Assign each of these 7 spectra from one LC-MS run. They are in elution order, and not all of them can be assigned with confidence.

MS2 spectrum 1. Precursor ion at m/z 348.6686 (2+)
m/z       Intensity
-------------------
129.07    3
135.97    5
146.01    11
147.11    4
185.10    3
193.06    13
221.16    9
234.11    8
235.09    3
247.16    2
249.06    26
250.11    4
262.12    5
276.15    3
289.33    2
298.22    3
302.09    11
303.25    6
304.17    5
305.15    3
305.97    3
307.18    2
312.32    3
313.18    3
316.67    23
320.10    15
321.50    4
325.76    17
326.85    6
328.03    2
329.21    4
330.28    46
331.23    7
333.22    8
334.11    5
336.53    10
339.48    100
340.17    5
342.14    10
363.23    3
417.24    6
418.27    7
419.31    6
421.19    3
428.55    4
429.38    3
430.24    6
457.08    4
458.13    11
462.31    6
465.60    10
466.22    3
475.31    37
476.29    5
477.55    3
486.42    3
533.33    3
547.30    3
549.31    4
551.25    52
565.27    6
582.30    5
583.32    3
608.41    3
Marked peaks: no assignments
Candidate sequences: unidentified

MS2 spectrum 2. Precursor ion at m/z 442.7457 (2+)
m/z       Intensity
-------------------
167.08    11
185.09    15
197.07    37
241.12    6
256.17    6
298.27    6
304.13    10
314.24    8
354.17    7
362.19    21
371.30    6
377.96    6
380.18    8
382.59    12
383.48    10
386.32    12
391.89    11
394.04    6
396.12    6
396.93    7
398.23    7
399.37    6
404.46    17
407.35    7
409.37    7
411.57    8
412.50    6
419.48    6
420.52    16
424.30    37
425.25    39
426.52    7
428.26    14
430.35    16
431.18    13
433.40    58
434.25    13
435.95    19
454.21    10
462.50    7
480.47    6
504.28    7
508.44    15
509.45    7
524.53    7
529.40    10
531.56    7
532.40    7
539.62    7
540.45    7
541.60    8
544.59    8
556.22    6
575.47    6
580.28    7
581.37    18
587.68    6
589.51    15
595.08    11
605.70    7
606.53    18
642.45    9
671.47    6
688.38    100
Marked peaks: no assignments
Candidate sequences: unassigned

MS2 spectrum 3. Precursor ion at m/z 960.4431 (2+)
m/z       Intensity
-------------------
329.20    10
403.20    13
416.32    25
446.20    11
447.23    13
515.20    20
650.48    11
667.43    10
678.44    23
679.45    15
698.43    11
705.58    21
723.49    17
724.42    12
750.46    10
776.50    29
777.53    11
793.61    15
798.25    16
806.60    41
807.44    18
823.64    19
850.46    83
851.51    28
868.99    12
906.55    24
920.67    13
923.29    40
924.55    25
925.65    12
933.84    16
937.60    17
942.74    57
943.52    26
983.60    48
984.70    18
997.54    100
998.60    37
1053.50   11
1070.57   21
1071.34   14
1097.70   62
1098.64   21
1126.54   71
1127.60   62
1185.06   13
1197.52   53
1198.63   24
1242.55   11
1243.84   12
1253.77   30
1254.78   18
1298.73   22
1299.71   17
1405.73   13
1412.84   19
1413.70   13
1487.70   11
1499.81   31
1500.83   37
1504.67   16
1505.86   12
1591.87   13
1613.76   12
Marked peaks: no assignments
Candidate sequences: not identified

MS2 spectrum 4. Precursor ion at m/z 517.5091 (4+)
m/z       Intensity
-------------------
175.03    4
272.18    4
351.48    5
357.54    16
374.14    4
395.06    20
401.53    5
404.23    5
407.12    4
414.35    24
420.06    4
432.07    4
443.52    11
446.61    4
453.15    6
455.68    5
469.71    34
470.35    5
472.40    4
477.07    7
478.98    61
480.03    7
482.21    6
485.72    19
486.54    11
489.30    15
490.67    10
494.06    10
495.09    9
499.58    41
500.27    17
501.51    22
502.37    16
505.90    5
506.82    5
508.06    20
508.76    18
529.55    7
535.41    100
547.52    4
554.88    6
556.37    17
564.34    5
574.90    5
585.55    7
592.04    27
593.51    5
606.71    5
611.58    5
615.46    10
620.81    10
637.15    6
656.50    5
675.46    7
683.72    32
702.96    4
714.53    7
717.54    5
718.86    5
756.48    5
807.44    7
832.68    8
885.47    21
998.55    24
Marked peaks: no assignments
Candidate sequences: unknown

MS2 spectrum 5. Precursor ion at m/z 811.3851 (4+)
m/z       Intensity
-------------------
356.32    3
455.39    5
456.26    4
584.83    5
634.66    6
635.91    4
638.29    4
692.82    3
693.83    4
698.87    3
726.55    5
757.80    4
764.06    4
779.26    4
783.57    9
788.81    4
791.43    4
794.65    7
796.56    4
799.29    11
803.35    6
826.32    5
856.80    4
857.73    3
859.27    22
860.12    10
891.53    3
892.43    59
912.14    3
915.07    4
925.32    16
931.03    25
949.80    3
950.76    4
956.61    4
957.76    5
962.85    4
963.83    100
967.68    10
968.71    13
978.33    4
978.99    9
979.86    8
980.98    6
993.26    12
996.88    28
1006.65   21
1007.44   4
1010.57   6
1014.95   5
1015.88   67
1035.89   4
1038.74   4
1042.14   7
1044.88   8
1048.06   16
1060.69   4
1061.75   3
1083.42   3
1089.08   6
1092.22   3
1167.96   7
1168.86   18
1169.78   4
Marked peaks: no assignments
Candidate sequences: no confident match

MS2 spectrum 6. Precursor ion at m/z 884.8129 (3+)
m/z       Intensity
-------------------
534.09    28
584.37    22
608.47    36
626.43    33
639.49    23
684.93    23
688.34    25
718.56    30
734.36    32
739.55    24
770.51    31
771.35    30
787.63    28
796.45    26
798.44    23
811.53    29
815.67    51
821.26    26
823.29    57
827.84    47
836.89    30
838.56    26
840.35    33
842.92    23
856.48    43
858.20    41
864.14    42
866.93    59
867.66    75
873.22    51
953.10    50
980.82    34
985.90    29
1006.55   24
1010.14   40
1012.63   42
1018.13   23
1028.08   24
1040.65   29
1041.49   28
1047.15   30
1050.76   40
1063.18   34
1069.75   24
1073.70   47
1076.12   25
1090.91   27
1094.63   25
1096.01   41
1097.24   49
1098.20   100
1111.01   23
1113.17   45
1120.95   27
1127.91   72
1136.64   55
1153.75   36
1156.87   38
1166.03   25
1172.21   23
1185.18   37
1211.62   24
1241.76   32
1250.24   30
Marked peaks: no assignments
Candidate sequences: no reliable match

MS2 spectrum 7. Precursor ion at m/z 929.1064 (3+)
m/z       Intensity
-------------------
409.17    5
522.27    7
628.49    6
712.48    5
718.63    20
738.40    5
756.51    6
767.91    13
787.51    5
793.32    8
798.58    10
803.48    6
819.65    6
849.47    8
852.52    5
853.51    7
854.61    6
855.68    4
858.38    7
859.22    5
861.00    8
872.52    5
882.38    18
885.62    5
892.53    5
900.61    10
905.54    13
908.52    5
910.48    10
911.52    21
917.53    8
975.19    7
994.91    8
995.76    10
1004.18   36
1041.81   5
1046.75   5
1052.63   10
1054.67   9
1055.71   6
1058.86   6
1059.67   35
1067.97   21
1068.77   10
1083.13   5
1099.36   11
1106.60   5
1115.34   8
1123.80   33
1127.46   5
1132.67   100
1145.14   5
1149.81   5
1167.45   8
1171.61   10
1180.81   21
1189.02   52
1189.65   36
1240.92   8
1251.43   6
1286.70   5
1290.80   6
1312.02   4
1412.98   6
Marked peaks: no assignments
Candidate sequences: no reliable match

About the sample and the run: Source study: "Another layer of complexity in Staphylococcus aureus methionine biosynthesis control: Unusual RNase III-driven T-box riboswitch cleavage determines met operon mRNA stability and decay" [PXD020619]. Material from Staphylococcus aureus subsp. aureus str. Newman was analysed. Digestion protease: trypsin. Method used for fragmentation: CID. MS2 resolution: low (0.5 m/z tolerance).